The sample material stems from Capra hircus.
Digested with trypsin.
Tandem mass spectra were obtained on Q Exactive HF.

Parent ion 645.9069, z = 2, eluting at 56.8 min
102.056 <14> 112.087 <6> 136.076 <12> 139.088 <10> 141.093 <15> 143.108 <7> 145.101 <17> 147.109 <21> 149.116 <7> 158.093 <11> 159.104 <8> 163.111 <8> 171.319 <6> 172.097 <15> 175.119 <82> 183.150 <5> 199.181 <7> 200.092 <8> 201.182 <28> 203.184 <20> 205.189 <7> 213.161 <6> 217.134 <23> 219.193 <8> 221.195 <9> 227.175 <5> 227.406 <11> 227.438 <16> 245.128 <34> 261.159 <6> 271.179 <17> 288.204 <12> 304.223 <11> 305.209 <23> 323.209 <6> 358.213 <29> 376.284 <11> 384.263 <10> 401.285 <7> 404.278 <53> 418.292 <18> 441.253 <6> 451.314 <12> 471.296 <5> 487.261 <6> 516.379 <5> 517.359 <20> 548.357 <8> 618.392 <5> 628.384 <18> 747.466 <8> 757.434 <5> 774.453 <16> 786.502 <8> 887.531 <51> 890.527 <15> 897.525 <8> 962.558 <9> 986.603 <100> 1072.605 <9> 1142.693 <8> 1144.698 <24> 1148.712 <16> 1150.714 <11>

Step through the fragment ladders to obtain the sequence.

The precursor appears at m/z 645.9069 with charge 2+; its neutral mass is 1289.799 Da.

y series from the C-terminal end, starting value H2O + H+ (19.018):
y1 175.119: +156.101 = R
y2 288.204: +113.085 = L/I
y3 401.285: +113.081 = L/I
y4 548.357: +147.072 = F
y6 774.453: +226.096 = maybe E + P; order not shown
y7 887.531: +113.078 = L/I
From the final y ion to the full peptide (MH+): 403.28 = V with the terminal +304.21

We read the b series from the N-terminus, starting from a proton (1.007):
b1 404.278: +403.271 = V with the terminal +304.21
b2 517.359: +113.081 = L/I
b 890.527: +373.168 = a gap (residues unknown)
MH+ minus water minus the last b ion: 382.27 = a gap (residues unknown)

The steps fix (itraq8)-VL[226.096]FLLR, where a mass stands for residues that they leave open. Read L as L or I.

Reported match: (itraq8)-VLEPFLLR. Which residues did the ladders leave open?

Gap 226.096 -> EP (226.095)
Total: 1289.801 Da calculated, 1289.799 Da from the precursor.

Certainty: 99%
Assigned peaks: 175.12 is y1+; 288.20 is y2+; 401.29 is y3+; 548.36 is y4+; 323.21 is y5++; 774.45 is y6+; 887.53 is y7+; 404.28 is b1+; 517.36 is b2+; 890.53 is b5+; 158.09 is y1-NH3+; 271.18 is y2-NH3+; 384.26 is y3-NH3+; 628.38 is y5-NH3+; 757.43 is y6-NH3+; 376.28 is a1+; 358.21 is int(PFL); 471.30 is int(PFLL); 102.06 is imm. E; 112.09 is imm. R-NH3